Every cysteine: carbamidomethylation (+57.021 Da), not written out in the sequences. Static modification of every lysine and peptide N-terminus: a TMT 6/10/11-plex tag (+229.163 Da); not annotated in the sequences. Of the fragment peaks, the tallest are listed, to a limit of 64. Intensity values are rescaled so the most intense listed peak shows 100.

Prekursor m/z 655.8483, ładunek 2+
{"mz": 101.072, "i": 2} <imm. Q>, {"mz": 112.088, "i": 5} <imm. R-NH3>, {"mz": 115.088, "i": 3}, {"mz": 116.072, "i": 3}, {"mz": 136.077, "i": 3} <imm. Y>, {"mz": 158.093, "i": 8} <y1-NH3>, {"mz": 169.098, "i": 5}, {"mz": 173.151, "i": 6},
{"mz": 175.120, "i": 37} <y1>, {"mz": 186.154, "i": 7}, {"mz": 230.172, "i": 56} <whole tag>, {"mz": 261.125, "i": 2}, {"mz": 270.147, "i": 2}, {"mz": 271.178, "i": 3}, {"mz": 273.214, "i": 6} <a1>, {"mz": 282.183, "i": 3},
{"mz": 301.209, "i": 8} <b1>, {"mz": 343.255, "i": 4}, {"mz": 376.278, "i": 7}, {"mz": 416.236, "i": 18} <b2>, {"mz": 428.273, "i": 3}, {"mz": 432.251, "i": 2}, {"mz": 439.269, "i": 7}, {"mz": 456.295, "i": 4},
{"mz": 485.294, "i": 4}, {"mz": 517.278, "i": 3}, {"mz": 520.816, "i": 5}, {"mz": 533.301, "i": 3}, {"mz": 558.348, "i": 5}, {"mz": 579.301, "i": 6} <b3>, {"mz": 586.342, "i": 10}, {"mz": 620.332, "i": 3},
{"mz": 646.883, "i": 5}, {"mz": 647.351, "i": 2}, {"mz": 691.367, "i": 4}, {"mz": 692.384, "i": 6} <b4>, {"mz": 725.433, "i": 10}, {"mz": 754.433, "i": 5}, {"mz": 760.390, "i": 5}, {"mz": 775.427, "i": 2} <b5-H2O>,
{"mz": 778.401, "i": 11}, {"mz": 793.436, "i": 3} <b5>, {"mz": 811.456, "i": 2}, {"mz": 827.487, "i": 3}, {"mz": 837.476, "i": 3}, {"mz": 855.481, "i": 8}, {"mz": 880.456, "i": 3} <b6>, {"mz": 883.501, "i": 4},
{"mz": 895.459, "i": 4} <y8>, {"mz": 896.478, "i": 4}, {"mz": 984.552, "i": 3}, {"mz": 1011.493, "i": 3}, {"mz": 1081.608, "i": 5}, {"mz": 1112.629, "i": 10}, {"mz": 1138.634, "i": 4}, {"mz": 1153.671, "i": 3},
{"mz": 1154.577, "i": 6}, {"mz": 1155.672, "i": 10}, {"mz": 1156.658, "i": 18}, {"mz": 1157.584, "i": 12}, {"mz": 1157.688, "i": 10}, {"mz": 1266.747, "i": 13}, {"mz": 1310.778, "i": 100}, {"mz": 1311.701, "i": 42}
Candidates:
1) ADYLTSQAGR: 0.99
Molecular formula: C53[13C]4H92N15[15N]O19; Theoretical neutral mass: 1309.6829 Da; Error: -0.7 ppm; Intensity explained: 29%; Cleavages seen: 7 of 9; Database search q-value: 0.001; Protein match: Pilus assembly protein PilY (pilY1, Q0KEK2); Observed mass: 1309.682 Da

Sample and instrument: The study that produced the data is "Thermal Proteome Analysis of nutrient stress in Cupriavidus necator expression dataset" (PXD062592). Origin (species): Cupriavidus necator H16. The sample: strain: H16; material: cells. Protease used: trypsin. Mass spectrometer used: Q Exactive. Peaks come from MaxQuant's processed lists, in which most multiply charged fragments are given as 1+.